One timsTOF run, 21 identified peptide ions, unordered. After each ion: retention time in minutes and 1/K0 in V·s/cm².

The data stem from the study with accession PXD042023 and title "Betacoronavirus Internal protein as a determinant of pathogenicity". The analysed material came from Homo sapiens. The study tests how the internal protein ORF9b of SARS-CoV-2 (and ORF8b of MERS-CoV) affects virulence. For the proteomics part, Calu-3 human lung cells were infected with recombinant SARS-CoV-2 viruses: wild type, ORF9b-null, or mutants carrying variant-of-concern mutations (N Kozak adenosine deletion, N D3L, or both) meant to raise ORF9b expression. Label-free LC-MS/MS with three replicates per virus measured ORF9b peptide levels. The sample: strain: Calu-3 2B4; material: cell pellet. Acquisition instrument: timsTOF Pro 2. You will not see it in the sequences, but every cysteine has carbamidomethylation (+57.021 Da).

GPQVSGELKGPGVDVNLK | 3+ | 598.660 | 31.8 min | 0.831
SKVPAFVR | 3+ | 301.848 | 16.5 min | 0.685
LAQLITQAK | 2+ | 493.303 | 23.2 min | 0.839
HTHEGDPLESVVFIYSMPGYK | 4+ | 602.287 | 45.6 min | 0.914
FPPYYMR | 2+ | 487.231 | 30.1 min | 0.835
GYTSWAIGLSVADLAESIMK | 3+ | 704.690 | 58.2 min | 0.927
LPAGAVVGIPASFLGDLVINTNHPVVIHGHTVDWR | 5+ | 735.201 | 51.5 min | 1.018
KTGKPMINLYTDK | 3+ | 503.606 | 18.7 min | 0.836
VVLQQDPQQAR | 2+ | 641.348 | 17.0 min | 0.924
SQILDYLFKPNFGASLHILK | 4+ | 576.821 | 50.1 min | 0.885
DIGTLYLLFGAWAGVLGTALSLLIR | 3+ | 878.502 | 58.8 min | 1.175
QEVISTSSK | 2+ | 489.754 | 11.1 min | 0.817
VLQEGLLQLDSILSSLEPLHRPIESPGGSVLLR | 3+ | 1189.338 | 55.1 min | 1.246
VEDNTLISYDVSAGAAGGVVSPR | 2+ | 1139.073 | 41.4 min | 1.250
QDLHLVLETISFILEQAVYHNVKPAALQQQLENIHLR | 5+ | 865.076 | 58.1 min | 1.079
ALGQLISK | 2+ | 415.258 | 23.6 min | 0.782
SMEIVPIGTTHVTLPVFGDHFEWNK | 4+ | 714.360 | 49.5 min | 0.979
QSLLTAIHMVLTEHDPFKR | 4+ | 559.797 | 47.7 min | 0.827
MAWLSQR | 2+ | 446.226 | 26.6 min | 0.823
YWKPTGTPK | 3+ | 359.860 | 15.4 min | 0.757
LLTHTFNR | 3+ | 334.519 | 15.4 min | 0.731